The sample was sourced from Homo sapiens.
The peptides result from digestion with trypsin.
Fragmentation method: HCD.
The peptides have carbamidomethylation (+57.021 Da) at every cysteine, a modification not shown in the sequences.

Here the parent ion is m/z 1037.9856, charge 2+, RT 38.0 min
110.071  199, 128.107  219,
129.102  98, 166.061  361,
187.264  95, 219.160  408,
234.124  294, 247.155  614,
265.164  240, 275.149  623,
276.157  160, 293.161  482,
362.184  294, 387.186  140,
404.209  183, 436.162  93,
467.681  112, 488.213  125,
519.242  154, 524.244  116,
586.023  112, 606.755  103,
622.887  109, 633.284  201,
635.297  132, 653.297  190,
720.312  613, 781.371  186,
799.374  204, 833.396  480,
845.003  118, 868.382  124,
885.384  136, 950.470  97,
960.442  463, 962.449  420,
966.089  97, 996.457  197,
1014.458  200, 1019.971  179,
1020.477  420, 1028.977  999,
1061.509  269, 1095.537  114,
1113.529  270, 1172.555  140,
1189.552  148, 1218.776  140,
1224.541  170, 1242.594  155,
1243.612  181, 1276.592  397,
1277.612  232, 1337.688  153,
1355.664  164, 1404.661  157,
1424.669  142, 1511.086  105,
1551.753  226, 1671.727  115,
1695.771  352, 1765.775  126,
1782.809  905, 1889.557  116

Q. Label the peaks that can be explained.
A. Imm-H (110.071), a1+ (128.107), y1-H2O+ (129.102), a2+ (265.164), b2-H2O+ (275.149), y2+ (276.157), b2+ (293.161), b3-H2O+ (362.184), y3-NH3+ (387.186), y3+ (404.209), y4+ (519.242), b5+ (524.244), y5+ (633.284), b6-H2O+ (653.297), y6+ (720.312), b7-H2O+ (781.371), b7+ (799.374), y7+ (833.396), b8-H2O+ (868.382), y17++ (960.442), y8+ (962.449), b9-H2O+ (996.457), b9+ (1014.458), precursor-H2O++ (1028.977), y9+ (1061.509), b10-H2O+ (1095.537), b10+ (1113.529), y10-NH3+ (1172.555), y10+ (1189.552), b11-H2O+ (1224.541), b11+ (1242.594), y11+ (1276.592), b12+ (1355.664), y12+ (1404.661), b13-H2O+ (1424.669), y13+ (1551.753), y15+ (1695.771), y16-NH3+ (1765.775), y16+ (1782.809)

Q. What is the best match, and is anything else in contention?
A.
- (+42.01)-IHSGSFQSQVELSNDQEK [0.99]

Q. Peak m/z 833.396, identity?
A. The signal at m/z 833.396 is annotated y7+: the last 7 residues (LSNDQEK), charge 1+.

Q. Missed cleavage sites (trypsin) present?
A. There are none.

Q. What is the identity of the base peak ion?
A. Peak m/z 1028.977 -> precursor-H2O++: the whole peptide after loss of water.

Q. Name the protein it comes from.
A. Apolipoprotein B-100 (APOB, P04114), residues 3639 to 3656.